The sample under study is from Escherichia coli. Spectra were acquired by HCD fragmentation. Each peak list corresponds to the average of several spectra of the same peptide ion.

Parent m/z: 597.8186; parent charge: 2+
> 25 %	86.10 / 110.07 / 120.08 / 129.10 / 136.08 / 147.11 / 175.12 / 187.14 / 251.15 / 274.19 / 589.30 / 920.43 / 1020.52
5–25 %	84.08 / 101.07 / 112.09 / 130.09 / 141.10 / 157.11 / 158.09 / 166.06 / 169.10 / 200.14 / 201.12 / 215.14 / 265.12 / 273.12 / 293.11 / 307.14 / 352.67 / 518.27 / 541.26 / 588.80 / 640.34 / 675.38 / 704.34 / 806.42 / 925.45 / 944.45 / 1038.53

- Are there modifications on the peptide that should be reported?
  The answer is no.

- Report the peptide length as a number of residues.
  The peptide has 9 residues.

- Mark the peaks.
  175.12 -> y1 +R; 925.45 -> y7; 1038.53 -> y8 +L; 675.38 -> b5; 806.42 -> b6 +M; 1020.52 -> b8 +VD; 157.11 -> y1-18; 158.09 -> y1-17; 273.12 -> y2-17; 589.30 -> p-17^2; 86.10 -> imm. L/I; 112.09 -> imm. R-17; 136.08 -> imm. Y

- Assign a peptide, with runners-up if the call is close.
  RLLYEMVDR 0.99

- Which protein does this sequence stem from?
  Polyphosphate kinase (ppk, P0A7B1), residues 512 to 520.

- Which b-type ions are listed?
  b5, b6 and b8.

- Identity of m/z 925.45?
  Assignment for m/z 925.45: y7, i.e. the last 7 residues (LYEMVDR), charge 1+.